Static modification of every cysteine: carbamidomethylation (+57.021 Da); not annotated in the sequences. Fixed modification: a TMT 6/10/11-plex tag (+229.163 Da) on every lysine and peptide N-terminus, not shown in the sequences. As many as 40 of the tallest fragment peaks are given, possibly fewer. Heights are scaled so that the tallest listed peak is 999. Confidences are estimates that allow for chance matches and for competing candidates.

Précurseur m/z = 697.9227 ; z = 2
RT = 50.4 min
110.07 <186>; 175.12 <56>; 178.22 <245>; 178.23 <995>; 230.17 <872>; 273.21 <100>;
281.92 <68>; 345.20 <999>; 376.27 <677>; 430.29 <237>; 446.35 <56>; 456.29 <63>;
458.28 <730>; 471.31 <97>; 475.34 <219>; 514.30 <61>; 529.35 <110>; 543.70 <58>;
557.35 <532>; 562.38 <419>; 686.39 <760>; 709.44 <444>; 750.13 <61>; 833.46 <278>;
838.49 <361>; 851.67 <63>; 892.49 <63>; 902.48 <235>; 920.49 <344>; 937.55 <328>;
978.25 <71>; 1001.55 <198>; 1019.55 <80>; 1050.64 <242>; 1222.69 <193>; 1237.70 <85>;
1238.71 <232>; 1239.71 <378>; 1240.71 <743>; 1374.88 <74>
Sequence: DLVEFSVK
Probability: 90%
Modified residues: only the fixed ones; Theoretical neutral mass: 1393.8223 Da; Precursor error: +6.2 ppm; Bonds covered: 7 of 7; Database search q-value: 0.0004; From protein: Lariat debranching enzyme (Dbr1, A6I2E0); Protein's organism: Rattus norvegicus; Observed mass: 1393.831 Da; Order not fixed by the main ion series: none
Ion assignments:
110.07 <186> "?"; 175.12 <56> "?"; 178.22 <245> "?"; 178.23 <995> "?"; 230.17 <872> "cleaved tag"; 273.21 <100> "?";
281.92 <68> "?"; 345.20 <999> "b1"; 376.27 <677> "y1"; 430.29 <237> "a2"; 446.35 <56> "?"; 456.29 <63> "?";
458.28 <730> "b2"; 471.31 <97> "?"; 475.34 <219> "y2"; 514.30 <61> "?"; 529.35 <110> "a3"; 543.70 <58> "?";
557.35 <532> "b3"; 562.38 <419> "y3"; 686.39 <760> "b4"; 709.44 <444> "y4"; 750.13 <61> "?"; 833.46 <278> "b5";
838.49 <361> "y5"; 851.67 <63> "?"; 892.49 <63> "?"; 902.48 <235> "b6-H2O"; 920.49 <344> "b6"; 937.55 <328> "y6";
978.25 <71> "?"; 1001.55 <198> "b7-H2O"; 1019.55 <80> "b7"; 1050.64 <242> "y7"; 1222.69 <193> "?"; 1237.70 <85> "?";
1238.71 <232> "?"; 1239.71 <378> "?"; 1240.71 <743> "?"; 1374.88 <74> "?"

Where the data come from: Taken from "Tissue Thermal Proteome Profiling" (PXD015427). The biological source of the sample is Rattus norvegicus. The sample was digested using trypsin. MS/MS on Q Exactive, fragmentation by HCD.